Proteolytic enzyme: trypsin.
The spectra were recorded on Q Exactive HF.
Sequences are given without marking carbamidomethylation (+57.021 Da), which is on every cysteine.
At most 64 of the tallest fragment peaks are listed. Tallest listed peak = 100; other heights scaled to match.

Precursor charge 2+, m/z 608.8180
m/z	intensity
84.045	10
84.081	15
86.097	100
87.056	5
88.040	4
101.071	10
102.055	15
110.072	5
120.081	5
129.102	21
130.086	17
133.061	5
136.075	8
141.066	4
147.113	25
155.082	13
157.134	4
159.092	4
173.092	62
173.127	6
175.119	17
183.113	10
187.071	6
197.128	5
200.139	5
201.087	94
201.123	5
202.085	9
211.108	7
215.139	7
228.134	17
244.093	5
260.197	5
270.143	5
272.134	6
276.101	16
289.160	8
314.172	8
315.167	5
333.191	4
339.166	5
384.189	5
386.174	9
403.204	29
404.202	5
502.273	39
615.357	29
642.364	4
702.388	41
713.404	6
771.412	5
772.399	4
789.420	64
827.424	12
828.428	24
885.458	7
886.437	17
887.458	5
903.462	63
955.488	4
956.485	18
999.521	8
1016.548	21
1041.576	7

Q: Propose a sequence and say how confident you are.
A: AELNSSLVNNR
Estimated confidence: confident
Other possibilities: -

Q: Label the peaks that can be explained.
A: 84.045: imm(E-H2O), 86.097: imm(L/I), 87.056: imm(N), 102.055: imm(E), 173.092: a2, 173.127: int SL-CO, 175.119: y1, 183.113: int SL-H2O, 200.139: int LN-CO, 201.087: b2, 201.123: int SL, 228.134: int LN, 272.134: y2-NH3, 289.160: y2, 314.172: b3, 315.167: int LNS, 386.174: y3-NH3, 403.204: y3, 502.273: y4, 615.357: y5, 702.388: y6, 771.412: y7-H2O, 772.399: y7-NH3, 789.420: y7, 885.458: y8-H2O, 886.437: y8-NH3, 903.462: y8, 999.521: y9-NH3, 1016.548: y9

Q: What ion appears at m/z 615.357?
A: The annotation at m/z 615.357 is y5, which stands for the last 5 residues (LVNNR), charge 1+.

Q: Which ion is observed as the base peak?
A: m/z 86.097: imm(L/I), the immonium ion of leucine or isoleucine.

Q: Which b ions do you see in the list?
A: b2 and b3.

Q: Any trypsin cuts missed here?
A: It has none.